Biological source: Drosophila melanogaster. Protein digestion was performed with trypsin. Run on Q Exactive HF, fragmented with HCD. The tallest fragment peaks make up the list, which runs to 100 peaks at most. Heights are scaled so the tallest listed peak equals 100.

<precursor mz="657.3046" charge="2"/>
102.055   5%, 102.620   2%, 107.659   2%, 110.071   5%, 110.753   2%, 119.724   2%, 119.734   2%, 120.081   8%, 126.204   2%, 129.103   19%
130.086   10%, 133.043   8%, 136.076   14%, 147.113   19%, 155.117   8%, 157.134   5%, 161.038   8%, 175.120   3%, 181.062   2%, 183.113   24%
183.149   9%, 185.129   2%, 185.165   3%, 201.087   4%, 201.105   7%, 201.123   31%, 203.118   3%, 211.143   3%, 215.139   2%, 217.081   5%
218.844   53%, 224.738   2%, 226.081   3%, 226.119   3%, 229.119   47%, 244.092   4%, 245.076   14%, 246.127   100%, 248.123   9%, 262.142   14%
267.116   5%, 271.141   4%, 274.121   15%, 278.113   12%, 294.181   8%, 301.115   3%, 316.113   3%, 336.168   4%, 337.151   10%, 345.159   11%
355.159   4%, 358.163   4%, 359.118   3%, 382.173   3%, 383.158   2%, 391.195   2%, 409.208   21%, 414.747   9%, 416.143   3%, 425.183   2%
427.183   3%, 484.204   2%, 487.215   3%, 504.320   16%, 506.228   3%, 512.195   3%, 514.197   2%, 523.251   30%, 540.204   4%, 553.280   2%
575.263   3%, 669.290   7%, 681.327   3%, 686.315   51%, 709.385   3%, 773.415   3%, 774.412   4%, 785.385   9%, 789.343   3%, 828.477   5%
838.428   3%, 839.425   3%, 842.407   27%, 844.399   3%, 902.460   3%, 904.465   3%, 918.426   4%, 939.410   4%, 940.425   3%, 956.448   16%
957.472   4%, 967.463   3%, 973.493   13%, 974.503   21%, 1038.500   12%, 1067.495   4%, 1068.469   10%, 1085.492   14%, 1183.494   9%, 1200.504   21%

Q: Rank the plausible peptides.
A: IDENGVYNFDK, secure, 99%

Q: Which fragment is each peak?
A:
E immonium	102.055
F immonium	120.081
y1-H2O	129.103
y1-NH3	130.086
Y immonium	136.076
y1	147.113
a2	201.123
internal DE-CO	217.081
internal EN-H2O	226.081
b2	229.119
internal EN	244.092
internal DE	245.076
y2	262.142
internal NGV	271.141
internal YN	278.113
internal ENG	301.115
b3	358.163
internal DEN	359.118
y3-H2O	391.195
y3	409.208
internal DENG	416.143
internal YNF	425.183
y4-NH3	506.228
b5-NH3	512.195
y4	523.251
y5-NH3	669.290
y5	686.315
y6	785.385
y7	842.407
y8	956.448
y9-NH3	1068.469
y9	1085.492
y10-NH3	1183.494

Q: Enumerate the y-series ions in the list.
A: y1, y2, y3, y4, y5, y6, y7, y8 and y9.

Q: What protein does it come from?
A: Dipeptidyl peptidase 3 (DppIII, Q9VHR8), residues 519 to 529; number of other genes with the same peptide: 2.

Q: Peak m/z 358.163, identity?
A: Identity of m/z 358.163: b3 - the first 3 residues (IDE), charge 1+.

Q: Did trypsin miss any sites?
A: None present.